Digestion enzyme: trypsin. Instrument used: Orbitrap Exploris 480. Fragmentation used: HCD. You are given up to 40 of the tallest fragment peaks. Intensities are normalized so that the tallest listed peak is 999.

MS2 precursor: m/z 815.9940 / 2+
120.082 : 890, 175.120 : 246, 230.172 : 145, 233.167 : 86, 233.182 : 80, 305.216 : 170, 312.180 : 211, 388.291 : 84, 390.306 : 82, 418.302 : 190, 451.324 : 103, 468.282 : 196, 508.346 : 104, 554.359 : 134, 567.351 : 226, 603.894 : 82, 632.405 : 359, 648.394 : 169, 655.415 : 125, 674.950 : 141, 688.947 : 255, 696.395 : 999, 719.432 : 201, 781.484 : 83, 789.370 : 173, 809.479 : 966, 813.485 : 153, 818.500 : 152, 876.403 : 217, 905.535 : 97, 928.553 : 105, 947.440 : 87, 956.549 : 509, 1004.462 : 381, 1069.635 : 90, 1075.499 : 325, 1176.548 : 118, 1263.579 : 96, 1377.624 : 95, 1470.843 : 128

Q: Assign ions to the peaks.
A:
451.324: y1+ +K(tmtpro)
508.346: y2+ +G
655.415: y3+ +F
813.485: y5+ +SA
418.302: b1+ +(tmtpro)-L
648.394: b3+ +TE
719.432: b4+ +A
818.500: b5+ +V
905.535: b6+ +S
390.306: a1+
120.082: imm(F)
305.216: intact tag

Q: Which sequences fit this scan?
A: (tmtpro)-LTEAVSAFGK(tmtpro) (prob. 99%)